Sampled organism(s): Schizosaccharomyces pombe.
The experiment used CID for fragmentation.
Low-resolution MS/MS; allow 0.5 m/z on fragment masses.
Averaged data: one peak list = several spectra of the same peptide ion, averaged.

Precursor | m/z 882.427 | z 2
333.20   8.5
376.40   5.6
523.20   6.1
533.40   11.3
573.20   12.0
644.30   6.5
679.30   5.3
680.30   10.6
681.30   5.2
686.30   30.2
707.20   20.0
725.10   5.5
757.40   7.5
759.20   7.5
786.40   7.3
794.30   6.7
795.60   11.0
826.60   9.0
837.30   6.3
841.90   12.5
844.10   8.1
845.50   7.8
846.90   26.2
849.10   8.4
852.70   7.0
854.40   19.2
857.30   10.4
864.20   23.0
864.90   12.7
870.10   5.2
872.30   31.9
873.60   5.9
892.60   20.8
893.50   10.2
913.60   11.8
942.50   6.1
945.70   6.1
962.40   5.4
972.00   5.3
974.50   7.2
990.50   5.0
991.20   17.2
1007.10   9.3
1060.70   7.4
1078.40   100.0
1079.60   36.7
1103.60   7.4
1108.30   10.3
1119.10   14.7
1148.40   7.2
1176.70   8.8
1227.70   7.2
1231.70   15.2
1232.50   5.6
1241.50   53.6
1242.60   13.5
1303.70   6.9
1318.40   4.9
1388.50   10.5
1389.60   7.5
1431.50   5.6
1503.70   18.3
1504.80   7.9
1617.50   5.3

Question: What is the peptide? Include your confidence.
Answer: FIDFYWPDFSIWK - 0.99

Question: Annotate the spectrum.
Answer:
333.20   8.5 [y2]
376.40   5.6 [b3]
523.20   6.1 [b4]
533.40   11.3 [y4]
573.20   12.0 [n/a]
644.30   6.5 [n/a]
679.30   5.3 [n/a]
680.30   10.6 [y5]
681.30   5.2 [y5 13C]
686.30   30.2 [b5]
707.20   20.0 [n/a]
725.10   5.5 [n/a]
757.40   7.5 [n/a]
759.20   7.5 [n/a]
786.40   7.3 [n/a]
794.30   6.7 [n/a]
795.60   11.0 [y6]
826.60   9.0 [n/a]
837.30   6.3 [n/a]
841.90   12.5 [n/a]
844.10   8.1 [n/a]
845.50   7.8 [n/a]
846.90   26.2 [n/a]
849.10   8.4 [n/a]
852.70   7.0 [n/a]
854.40   19.2 [b6-H2O]
857.30   10.4 [n/a]
864.20   23.0 [n/a]
864.90   12.7 [n/a]
870.10   5.2 [n/a]
872.30   31.9 [b6]
873.60   5.9 [precursor-H2O++]
892.60   20.8 [y7]
893.50   10.2 [y7 13C]
913.60   11.8 [n/a]
942.50   6.1 [n/a]
945.70   6.1 [n/a]
962.40   5.4 [n/a]
972.00   5.3 [n/a]
974.50   7.2 [n/a]
990.50   5.0 [n/a]
991.20   17.2 [n/a]
1007.10   9.3 [n/a]
1060.70   7.4 [y8-H2O]
1078.40   100.0 [y8]
1079.60   36.7 [y8 13C]
1103.60   7.4 [n/a]
1108.30   10.3 [n/a]
1119.10   14.7 [n/a]
1148.40   7.2 [n/a]
1176.70   8.8 [n/a]
1227.70   7.2 [n/a]
1231.70   15.2 [b9]
1232.50   5.6 [b9 13C]
1241.50   53.6 [y9]
1242.60   13.5 [y9 13C]
1303.70   6.9 [n/a]
1318.40   4.9 [b10]
1388.50   10.5 [y10]
1389.60   7.5 [y10 13C]
1431.50   5.6 [b11]
1503.70   18.3 [y11]
1504.80   7.9 [y11 13C]
1617.50   5.3 [n/a]

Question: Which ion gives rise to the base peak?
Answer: m/z 1078.40 corresponds to y8, i.e. the last 8 residues (WPDFSIWK), charge 1+.

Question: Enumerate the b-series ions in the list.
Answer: b3, b4, b5, b6, b9, b10 and b11.

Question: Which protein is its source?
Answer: Dehydrodolichyl diphosphate synthase complex subunit SPAC4D7.04c (SPAC4D7.04c, O14171), residues 237 to 249.

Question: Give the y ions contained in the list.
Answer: y2, y4, y5, y6, y7, y8, y9, y10 and y11.